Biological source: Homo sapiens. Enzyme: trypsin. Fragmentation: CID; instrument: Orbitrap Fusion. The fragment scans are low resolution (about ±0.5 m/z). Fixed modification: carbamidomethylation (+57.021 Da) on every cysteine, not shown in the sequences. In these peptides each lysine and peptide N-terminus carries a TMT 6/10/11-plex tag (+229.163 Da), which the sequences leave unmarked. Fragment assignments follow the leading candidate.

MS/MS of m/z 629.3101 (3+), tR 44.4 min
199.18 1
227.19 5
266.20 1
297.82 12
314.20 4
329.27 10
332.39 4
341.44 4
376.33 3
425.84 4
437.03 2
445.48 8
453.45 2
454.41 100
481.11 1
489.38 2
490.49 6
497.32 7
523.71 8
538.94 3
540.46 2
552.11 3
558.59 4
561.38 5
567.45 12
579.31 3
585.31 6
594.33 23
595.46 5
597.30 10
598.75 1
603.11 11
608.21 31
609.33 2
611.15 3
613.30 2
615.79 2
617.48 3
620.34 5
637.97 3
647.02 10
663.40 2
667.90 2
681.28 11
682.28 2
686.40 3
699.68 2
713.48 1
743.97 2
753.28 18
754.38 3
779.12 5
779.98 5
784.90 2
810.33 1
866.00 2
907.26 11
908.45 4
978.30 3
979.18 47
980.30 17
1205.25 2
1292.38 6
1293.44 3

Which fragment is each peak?
297.82 is y6++, 329.27 is y3, 454.41 is y9++, 497.32 is y5, 538.94 is b8++, 567.45 is y11++, 594.33 is y6, 595.46 is y6 isotope, 603.11 is b9++, 620.34 is b4-H2O, 647.02 is b10++, 681.28 is y7, 682.28 is y7 isotope, 686.40 is b11-H2O++, 753.28 is b5, 754.38 is b5 isotope, 810.33 is y8, 907.26 is y9, 908.45 is y9 isotope, 979.18 is b7, 980.30 is b7 isotope, 1292.38 is b10, 1293.44 is b10 isotope

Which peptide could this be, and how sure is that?
TGYSDPEPESPPAPGR
ID confidence: 99%

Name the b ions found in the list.
b5, b7, b8, b9 and b10.